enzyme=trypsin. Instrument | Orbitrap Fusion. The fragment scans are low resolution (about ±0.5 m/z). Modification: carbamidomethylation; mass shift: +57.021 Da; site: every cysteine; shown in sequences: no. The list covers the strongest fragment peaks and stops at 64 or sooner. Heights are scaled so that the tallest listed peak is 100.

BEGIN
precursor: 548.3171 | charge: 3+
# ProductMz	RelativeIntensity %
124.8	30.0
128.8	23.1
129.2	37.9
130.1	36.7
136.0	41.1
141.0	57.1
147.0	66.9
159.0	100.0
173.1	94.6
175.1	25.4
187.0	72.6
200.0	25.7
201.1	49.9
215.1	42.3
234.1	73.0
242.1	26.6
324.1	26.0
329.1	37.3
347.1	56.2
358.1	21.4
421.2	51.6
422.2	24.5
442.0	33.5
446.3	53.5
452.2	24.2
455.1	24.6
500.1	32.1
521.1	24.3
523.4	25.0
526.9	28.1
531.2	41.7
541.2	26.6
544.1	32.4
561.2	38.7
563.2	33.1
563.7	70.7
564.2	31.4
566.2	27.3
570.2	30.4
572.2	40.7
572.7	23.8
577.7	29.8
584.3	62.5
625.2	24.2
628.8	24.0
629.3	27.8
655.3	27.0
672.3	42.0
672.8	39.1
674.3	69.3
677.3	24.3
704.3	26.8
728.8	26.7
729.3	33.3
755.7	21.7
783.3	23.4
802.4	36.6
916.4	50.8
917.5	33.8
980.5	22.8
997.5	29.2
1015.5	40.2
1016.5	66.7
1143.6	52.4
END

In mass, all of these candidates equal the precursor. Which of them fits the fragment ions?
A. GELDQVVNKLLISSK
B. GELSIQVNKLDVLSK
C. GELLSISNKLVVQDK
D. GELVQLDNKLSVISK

It is B, GELSIQVNKLDVLSK. Per candidate, the matched b and y ions number 6 for A, 16 for B, 8 for C and 11 for D.

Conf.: 0.99
Peak assignments: 147.0 [y1], 234.1 [y2], 347.1 [y3], 446.3 [y4], 561.2 [y5], 674.3 [y6], 802.4 [y7], 916.4 [y8], 1015.5 [y9], 1143.6 [y10], 572.2 [y10++], 629.3 [y11++], 672.3 [y12++], 729.3 [y13++], 187.0 [b2], 500.1 [b5], 421.2 [b8++], 997.5 [y9-H2O], 159.0 [a2], 917.5 [y8 13C]